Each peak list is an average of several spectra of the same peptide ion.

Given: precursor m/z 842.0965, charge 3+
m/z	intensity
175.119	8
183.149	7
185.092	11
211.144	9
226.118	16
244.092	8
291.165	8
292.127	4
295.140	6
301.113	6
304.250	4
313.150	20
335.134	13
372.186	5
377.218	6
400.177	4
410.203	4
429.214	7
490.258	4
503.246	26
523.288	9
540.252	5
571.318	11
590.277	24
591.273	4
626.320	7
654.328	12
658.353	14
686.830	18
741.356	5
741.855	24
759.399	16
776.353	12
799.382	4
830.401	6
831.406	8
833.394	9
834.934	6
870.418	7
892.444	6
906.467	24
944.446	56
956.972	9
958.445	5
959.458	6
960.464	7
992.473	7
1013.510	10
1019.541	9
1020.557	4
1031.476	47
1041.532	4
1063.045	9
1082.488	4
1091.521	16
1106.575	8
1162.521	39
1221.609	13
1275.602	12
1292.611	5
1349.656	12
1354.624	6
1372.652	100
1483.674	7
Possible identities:
  ADNVVLEN(+0.98)GGRLDVLTGHTATNTR (90%)
Modifications: deamidation on N8; Formula: C104H174N34O39; Monoisotopic mass: 2523.2677 Da; Backbone bonds with an ion: 10 of 23; Source protein: Antigen 43 (flu, P39180); Protein's organism: Escherichia coli; Stretches of unproven order: A1-N3, G9-D13, V14-L15, G17-T23
Marked peaks: 175.12 (y1) | 429.21 (y8(2+)) | 958.45 (y9) | 834.93 (y16(2+)) | 892.44 (y17(2+)) | 956.97 (y18(2+)) | 1013.51 (y19(2+)) | 1063.05 (y20(2+)) | 301.11 (b3) | 400.18 (b4) | 741.36 (b7) | 1354.62 (b13) | 372.19 (y3-H2O) | 1221.61 (b12-H2O) | 959.46 (y9 13C) | 960.46 (y9 13C2)

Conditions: Organism of origin: Escherichia coli. The technique used to fragment the peptides was HCD.